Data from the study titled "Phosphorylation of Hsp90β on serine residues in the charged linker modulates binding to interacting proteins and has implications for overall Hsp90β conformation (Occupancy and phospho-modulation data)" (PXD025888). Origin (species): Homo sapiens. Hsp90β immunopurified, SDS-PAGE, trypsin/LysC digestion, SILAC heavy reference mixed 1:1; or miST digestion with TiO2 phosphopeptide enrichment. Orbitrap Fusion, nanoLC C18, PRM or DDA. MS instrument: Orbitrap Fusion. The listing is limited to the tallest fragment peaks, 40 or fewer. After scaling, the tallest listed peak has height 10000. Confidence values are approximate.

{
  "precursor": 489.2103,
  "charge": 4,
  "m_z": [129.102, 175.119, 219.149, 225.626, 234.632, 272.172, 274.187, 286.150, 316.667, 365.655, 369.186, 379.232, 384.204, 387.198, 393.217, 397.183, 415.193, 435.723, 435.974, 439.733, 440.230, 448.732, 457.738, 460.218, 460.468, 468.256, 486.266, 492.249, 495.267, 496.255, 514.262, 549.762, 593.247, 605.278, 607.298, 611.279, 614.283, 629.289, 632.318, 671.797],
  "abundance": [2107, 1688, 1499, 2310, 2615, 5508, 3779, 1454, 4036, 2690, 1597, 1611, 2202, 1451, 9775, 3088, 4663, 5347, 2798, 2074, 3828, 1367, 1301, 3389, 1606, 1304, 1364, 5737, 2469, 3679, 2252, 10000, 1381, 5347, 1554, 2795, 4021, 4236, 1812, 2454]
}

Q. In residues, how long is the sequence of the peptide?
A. 15 amino acid residues.

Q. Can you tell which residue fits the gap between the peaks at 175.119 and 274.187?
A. Measured gap 99.068 versus residue mass 99.068: a match to valine (V).

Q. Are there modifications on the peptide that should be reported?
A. Yes; phosphorylation on S8.

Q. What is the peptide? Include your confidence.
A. EREVDEDS[Phospho]EPEREVR [secure]

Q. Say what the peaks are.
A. {"175.119": "y1", "274.187": "y2", "286.150": "b2", "387.198": "a3", "393.217": "y6^2+", "397.183": "b3-H2O", "415.193": "b3", "448.732": "y7-H2O^2+", "457.738": "y7^2+", "486.266": "a4", "492.249": "y8-H3PO4^2+", "496.255": "b4-H2O", "514.262": "b4", "549.762": "y9-H3PO4^2+", "611.279": "b5-H2O", "614.283": "y10-H3PO4^2+", "629.289": "b5", "671.797": "y11-H3PO4^2+"}